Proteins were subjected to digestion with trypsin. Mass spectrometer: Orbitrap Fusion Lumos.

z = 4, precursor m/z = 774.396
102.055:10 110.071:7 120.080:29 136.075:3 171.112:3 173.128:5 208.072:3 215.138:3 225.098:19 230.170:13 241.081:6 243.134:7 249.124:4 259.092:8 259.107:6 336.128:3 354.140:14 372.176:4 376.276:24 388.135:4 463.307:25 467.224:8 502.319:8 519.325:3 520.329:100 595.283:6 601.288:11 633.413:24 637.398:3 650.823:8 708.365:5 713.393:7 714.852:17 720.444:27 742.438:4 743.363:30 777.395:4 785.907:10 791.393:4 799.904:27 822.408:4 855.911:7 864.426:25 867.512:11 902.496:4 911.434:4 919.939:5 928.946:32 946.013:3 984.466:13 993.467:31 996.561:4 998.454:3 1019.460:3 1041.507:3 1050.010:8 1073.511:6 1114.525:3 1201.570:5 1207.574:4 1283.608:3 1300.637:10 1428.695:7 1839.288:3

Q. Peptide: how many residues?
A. Length: 25 residues.

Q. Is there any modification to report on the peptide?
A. Yes - a TMT 6/10/11-plex tag on K25.

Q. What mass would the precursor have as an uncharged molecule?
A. From (m/z − 1.00728) × 4 we get 3093.555 Da.

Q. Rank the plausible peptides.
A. SHELQLNNHQVQGLEEELEFSLGSK[TMT6plex] - almost certain

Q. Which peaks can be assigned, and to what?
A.
imm(E) 102.055
imm(H) 110.071
imm(F) 120.080
int GL 171.112
int EL-CO 215.138
b2 225.098
cleaved tag 230.170
int EE-H2O 241.081
int EL 243.134
int EE 259.092
b3-H2O 336.128
b3 354.140
int LEE 372.176
y1 376.276
int EEE 388.135
y2 463.307
b4 467.224
y3-H2O 502.319
y3 520.329
b5 595.283
b10++ 601.288
y4 633.413
b11++ 650.823
b6 708.365
b12++ 714.852
y5 720.444
b13++ 743.363
b14-NH3++ 791.393
b14++ 799.904
b7 822.408
b15-NH3++ 855.911
b15++ 864.426
y6 867.512
b16-H2O++ 919.939
b16++ 928.946
b17-H2O++ 984.466
b17++ 993.467
y7 996.561
b18++ 1050.010
b9 1073.511
b19++ 1114.525
b10 1201.570
b11-NH3 1283.608
b11 1300.637
b12 1428.695

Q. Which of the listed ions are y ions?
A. y1, y2, y3, y4, y5, y6 and y7.

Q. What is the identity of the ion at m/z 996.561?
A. The ion at m/z 996.561 is y7, corresponding to the last 7 residues (EFSLGSK), charge 1+.